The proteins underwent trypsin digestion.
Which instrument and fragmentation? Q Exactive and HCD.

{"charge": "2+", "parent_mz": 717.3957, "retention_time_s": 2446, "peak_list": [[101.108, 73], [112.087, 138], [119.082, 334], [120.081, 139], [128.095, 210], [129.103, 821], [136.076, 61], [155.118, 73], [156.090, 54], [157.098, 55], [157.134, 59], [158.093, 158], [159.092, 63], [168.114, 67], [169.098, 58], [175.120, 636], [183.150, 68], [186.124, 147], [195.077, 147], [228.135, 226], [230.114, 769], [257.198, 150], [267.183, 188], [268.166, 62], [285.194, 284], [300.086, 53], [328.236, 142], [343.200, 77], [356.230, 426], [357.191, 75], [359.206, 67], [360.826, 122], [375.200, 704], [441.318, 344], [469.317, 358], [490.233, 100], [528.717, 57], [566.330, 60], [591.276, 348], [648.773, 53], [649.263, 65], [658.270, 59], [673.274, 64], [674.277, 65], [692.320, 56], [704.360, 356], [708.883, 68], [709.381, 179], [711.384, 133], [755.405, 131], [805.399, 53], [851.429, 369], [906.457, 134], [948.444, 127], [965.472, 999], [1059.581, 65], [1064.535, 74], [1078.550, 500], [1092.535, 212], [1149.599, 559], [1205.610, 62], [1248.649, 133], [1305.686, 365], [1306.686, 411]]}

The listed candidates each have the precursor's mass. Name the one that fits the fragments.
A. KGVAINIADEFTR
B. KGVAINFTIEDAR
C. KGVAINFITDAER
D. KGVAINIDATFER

C; KGVAINFITDAER. The b and y ion matches total 11 for A, 13 for B, 16 for C and 11 for D.

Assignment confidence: secure
Ions assigned: 101.11 [a1], 112.09 [imm. R-NH3], 120.08 [imm. F], 129.10 [internal GV-CO], 157.10 [internal GV], 158.09 [y1-NH3], 168.11 [b2-H2O], 169.10 [b2-NH3], 175.12 [y1], 186.12 [b2], 228.14 [internal IN], 257.20 [a3], 267.18 [b3-H2O], 268.17 [b3-NH3], 285.19 [b3], 328.24 [a4], 356.23 [b4], 357.19 [y3-H2O], 375.20 [y3], 441.32 [a5], 469.32 [b5], 490.23 [y4], 566.33 [b6-NH3], 591.28 [y5], 704.36 [y6], 708.88 [precursor-NH3^2], 851.43 [y7], 948.44 [y8-NH3], 965.47 [y8], 1059.58 [b10], 1078.55 [y9], 1149.60 [y10], 1248.65 [y11], 1305.69 [y12], 1306.69 [y12 M+1]
Another precursor seems to contribute: TQIWTIDTTNNK, charge 2, m/z 717.87; its peaks: 230.11 [b2], 343.20 [b3], 692.32 [y6], 906.46 [y8], 1092.54 [y9]